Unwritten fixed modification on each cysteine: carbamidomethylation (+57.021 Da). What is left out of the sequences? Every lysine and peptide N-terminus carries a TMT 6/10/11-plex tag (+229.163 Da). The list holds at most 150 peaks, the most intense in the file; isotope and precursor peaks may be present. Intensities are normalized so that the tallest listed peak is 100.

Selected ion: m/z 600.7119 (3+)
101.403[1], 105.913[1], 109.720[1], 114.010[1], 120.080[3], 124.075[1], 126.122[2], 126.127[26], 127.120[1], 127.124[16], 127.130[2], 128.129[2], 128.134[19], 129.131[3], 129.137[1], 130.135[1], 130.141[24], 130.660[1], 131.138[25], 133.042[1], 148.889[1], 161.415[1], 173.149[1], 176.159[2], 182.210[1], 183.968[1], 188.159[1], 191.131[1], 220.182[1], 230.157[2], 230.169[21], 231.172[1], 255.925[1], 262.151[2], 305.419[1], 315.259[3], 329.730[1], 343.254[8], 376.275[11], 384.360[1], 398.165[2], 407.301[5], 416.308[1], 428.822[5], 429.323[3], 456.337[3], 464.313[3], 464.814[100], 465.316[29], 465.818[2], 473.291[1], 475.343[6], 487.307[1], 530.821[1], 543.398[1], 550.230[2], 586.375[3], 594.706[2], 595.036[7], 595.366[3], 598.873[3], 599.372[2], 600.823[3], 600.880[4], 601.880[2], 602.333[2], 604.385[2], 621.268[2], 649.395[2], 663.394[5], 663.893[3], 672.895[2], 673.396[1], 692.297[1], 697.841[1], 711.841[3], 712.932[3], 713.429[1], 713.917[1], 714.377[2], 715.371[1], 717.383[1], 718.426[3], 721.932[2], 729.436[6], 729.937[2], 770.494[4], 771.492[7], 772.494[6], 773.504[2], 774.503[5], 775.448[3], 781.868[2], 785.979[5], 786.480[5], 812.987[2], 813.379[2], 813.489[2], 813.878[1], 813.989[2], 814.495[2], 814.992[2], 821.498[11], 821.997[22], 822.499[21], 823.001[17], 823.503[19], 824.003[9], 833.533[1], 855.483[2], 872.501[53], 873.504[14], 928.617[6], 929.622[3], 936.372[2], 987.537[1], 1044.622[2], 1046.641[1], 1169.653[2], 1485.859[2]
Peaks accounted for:
376.28 → y1
475.34 → y2
604.39 → y3
718.43 → y4
775.45 → y5
872.50 → y6
987.54 → y7
672.90 → y8++
729.44 → y9++
343.25 → b1
456.34 → b2
407.30 → b3++
928.62 → b4
464.81 → b4++
598.87 → b7++
663.39 → b8++
712.93 → b9++
586.38 → y3-H2O
855.48 → y6-NH3
315.26 → a1
594.71 → precursor-H2O+++
595.04 → precursor-NH3+++
398.17 → int. PGNE
473.29 → int. KD
230.17 → intact tag
126.12 → reporter ion
126.13 → reporter ion
127.12 → reporter ion
127.12 → reporter ion
127.13 → reporter ion
128.13 → reporter ion
128.13 → reporter ion
129.13 → reporter ion
129.14 → reporter ion
130.14 → reporter ion
130.14 → reporter ion
131.14 → reporter ion
231.17 → intact tag isotope
465.32 → b4++ isotope
465.82 → b4++ 2nd isotope
595.37 → precursor-NH3+++ isotope
599.37 → b7++ isotope
663.89 → b8++ isotope
673.40 → y8++ isotope
713.43 → b9++ isotope
729.94 → y9++ isotope
873.50 → y6 isotope
929.62 → b4 isotope
Proposed peptide: LLKDPGNEVK [very strong, 99%]
Mods: only the fixed ones
Precursor mass error: +0.7 ppm
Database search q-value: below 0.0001
From protein: Enoyl-CoA delta isomerase 2 (ECI2, A0ABI8A2R4)
Residues: 118-127
Precursor neutral mass: 1799.114 Da

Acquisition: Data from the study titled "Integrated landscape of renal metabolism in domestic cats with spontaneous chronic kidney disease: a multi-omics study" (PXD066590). Species sampled: Felis catus. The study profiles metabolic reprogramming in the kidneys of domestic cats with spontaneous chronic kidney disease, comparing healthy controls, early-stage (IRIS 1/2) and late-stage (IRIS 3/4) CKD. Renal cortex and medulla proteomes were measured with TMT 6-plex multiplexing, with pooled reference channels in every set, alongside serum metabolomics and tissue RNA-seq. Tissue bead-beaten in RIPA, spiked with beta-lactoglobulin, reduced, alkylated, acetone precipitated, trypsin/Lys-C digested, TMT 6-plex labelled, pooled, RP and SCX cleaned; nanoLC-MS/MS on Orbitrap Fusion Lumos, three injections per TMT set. Sample conditions: material: kidney cortex. Protein cleavage by trypsin. Source instrument: Orbitrap Fusion Lumos.